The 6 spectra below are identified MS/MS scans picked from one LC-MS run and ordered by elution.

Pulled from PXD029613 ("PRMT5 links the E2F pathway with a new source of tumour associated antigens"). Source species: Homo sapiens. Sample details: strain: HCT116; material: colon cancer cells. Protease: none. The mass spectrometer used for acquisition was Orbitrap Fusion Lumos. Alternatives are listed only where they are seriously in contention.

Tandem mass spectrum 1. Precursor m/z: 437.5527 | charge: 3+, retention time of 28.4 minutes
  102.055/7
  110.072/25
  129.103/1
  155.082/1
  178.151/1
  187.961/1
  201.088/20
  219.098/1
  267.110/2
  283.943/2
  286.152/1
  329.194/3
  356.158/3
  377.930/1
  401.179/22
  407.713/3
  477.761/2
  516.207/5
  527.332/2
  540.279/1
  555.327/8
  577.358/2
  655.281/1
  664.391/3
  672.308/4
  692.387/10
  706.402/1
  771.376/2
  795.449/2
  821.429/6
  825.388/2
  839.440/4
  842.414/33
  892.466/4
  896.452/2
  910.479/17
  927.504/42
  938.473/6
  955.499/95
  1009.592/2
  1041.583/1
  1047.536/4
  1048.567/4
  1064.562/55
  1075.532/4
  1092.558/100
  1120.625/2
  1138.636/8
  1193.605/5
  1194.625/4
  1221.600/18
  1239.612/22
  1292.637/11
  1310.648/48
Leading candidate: REDDRVAIHEA - 99%
Mods: none; Chemical formula: C53H87N19O20; Mass error: -0.9 ppm; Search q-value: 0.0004; Organism: Homo sapiens
Fragment ions:
1092.558 b9
955.499 b8
1064.562 a9
1310.648 parent
927.504 a8
842.414 b7
110.072 imm. H
401.179 b3
201.088 y2-H2O
1221.600 b10
910.479 y8
102.055 imm. E
938.473 b8-NH3
516.207 b4
1193.605 a10
892.466 y8-H2O
672.308 b5
1075.532 b9-NH3
356.158 y3
795.449 y7
771.376 b6
267.110 int(HE)
825.388 b7-NH3
655.281 b5-NH3
219.098 y2
540.279 y5
286.152 b2

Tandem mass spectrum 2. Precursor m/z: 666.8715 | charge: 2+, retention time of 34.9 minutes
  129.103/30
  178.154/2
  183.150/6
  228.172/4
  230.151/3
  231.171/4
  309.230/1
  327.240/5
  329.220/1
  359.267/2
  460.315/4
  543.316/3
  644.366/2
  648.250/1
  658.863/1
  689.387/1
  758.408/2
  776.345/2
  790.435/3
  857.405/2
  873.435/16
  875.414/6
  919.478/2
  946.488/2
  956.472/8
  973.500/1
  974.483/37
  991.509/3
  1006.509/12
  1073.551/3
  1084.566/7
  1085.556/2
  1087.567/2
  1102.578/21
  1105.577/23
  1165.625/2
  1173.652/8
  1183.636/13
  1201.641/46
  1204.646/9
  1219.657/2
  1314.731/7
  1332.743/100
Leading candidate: KVVSETNDTKVL - 99%
Mods: none; Chemical formula: C57H101N15O21; Mass error: -0.9 ppm; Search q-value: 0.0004; Organism: Homo sapiens
Fragment ions:
1332.743 parent
1201.641 b11
974.483 b9
1105.577 y10
1102.578 b10
873.435 b8
1183.636 b11-H2O
1006.509 y9
1204.646 y11
1173.652 a11
956.472 b9-H2O
1084.566 b10-H2O
327.240 b3
460.315 y4
231.171 y2
228.172 b2
230.151 int(TK)
543.316 b5
790.435 y7
359.267 y3
919.478 y8
1087.567 y10-H2O
946.488 a9
644.366 b6
1085.556 b10-NH3
758.408 b7
309.230 b3-H2O
689.387 y6
329.220 int(TKV)

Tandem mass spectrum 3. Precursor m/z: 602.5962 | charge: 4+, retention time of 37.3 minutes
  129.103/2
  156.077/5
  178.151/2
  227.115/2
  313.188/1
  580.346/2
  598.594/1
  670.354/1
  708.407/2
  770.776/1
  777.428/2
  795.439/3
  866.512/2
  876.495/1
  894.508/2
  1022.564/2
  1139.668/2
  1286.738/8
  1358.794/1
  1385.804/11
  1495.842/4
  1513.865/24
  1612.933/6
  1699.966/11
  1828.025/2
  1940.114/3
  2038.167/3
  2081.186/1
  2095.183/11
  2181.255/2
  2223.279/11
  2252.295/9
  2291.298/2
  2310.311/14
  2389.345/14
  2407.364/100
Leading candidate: PSKGPLQSVQVFGRKKTATAVAH - 99%
Mods: none; Chemical formula: C107H179N33O30; Mass error: +2.5 ppm; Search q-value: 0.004; Organism: Homo sapiens
Fragment ions:
2407.364 parent
1513.865 y14
2310.311 y22
2223.279 y21
1699.966 y16
2095.183 y20
1385.804 y13
2252.295 b22
1286.738 y12
1612.933 y15
156.077 y1
1495.842 y14-H2O
2038.167 y19
795.439 b8
777.428 b8-H2O
894.508 b9
866.512 a9
2181.255 b21
708.407 b7
580.346 b6
227.115 y2
1828.025 y17
1139.668 y11
1022.564 b10
876.495 b9-H2O
313.188 b3
770.776 y22 3+
670.354 y7

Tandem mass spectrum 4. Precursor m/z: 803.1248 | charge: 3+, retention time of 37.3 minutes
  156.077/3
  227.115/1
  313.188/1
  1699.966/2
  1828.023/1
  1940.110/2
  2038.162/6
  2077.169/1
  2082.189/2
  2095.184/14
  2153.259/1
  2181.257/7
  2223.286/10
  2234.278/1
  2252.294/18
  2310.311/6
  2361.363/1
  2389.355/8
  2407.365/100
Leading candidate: PSKGPLQSVQVFGRKKTATAVAH - 90%
Mods: none; Chemical formula: C107H179N33O30; Mass error: +1.2 ppm; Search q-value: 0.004; Organism: Homo sapiens
Fragment ions:
2407.365 parent
2252.294 b22
2095.184 y20
2223.286 y21
2181.257 b21
2310.311 y22
2038.162 y19
156.077 y1
2082.189 b20
1699.966 y16
227.115 y2
2234.278 b22-H2O
313.188 b3
1828.023 y17
2153.259 a21
2077.169 y20-H2O

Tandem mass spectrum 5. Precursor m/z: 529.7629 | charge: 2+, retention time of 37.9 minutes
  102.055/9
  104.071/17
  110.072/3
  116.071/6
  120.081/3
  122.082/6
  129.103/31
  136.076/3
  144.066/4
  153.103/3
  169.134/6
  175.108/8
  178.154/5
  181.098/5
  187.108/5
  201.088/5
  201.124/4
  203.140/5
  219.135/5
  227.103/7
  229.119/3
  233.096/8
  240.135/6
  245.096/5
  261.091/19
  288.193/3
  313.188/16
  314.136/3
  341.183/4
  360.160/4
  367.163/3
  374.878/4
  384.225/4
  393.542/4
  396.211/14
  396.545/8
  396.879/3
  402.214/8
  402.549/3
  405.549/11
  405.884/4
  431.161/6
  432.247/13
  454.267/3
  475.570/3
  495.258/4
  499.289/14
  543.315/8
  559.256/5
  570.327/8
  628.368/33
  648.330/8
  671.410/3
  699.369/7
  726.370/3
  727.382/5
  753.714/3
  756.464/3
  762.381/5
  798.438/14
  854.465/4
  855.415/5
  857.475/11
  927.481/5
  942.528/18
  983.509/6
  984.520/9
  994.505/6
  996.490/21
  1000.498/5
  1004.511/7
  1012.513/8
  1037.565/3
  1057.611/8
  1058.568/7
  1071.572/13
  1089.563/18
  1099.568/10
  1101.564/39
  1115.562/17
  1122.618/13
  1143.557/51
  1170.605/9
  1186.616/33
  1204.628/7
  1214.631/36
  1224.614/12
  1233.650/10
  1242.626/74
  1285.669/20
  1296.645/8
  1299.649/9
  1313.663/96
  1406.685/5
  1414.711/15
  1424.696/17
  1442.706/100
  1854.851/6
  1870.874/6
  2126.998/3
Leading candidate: MEVEAPSKPA - 90%
Mods: none; Chemical formula: C45H75N11O16S; Mass error: -0.1 ppm; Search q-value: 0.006; Organism: Homo sapiens
Fragment ions:
261.091 b2
798.438 y8
499.289 y5
102.055 imm. E
233.096 a2
570.327 y6
699.369 y7
187.108 y2
927.481 y9
360.160 b3
384.225 y4-H2O
341.183 y7-H2O 2+

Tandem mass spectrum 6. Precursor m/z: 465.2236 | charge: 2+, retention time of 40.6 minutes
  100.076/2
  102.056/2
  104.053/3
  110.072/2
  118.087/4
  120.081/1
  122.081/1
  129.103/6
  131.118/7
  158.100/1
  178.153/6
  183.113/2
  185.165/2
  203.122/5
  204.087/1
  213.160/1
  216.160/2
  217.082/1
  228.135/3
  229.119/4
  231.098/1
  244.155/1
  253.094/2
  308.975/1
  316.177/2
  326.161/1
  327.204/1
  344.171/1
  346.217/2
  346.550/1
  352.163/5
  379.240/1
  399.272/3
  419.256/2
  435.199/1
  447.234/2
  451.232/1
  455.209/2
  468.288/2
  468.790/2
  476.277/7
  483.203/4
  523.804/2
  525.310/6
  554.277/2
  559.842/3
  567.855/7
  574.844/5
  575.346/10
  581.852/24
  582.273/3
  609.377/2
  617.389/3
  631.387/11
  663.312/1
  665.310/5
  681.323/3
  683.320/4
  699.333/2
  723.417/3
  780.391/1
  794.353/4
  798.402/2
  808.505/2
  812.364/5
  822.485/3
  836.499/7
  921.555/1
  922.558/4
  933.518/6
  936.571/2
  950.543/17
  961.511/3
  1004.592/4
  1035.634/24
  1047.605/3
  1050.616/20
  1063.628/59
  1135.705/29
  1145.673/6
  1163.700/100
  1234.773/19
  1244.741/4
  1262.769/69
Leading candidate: MVDHVTEV - 90%
Mods: none; Chemical formula: C39H64N10O14S; Mass error: +0.2 ppm; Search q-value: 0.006; Organism: Homo sapiens
Fragment ions:
203.122 a2
665.310 b6-H2O
812.364 b7
118.087 y1
683.320 b6
229.119 y2-H2O
483.203 b4
794.353 b7-H2O
582.273 b5
104.053 imm. M
681.323 y6-H2O
110.072 imm. H
554.277 a5
699.333 y6
100.076 y1-H2O
102.056 imm. E
798.402 y7
455.209 a4
780.391 y7-H2O